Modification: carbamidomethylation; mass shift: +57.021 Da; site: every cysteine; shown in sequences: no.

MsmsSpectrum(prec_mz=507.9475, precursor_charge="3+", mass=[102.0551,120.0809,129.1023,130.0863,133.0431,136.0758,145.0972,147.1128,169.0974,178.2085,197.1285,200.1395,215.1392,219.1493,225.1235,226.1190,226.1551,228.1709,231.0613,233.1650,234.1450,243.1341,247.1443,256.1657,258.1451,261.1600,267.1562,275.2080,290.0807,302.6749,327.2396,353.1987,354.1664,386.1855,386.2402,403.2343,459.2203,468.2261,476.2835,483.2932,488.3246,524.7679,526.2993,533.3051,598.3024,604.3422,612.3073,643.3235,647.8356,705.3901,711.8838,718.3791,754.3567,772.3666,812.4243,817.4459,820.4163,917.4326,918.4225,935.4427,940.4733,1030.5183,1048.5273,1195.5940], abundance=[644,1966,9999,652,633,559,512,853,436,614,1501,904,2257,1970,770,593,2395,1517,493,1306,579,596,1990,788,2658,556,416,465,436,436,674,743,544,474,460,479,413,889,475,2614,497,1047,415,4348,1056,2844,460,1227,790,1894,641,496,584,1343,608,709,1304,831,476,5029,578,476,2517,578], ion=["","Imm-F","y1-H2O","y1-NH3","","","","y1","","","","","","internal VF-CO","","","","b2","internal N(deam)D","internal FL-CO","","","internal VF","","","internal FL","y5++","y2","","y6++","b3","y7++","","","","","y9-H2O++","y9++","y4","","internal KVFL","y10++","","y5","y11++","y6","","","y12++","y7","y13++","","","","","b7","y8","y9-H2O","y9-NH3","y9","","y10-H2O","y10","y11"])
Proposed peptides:
1. VKVFLN(deam)DTAGSNKK (confidence 99%)
Mods: deamidation on N6; Formula: C67H112N18O22; Calculated mass: 1520.8199 Da; Precursor error: +0.5 ppm; Matched intensity: 65%

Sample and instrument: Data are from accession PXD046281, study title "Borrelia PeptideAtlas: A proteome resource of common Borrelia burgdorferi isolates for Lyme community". The sample material stems from Borreliella burgdorferi. Proteome resource for common Borrelia burgdorferi isolates, built from total proteome, secretome and membrane proteome datasets of laboratory and infective isolates grown under different conditions. These runs cover B31 in stationary phase, surface-biotinylated membrane proteome of B31-5A4, and a high pH fractionated total proteome of B31-5A4. Conditions of this sample: run type: fraction series; strain: B31-5A4; extract: total proteome, high pH reversed-phase fractionation; fraction: fraction 7.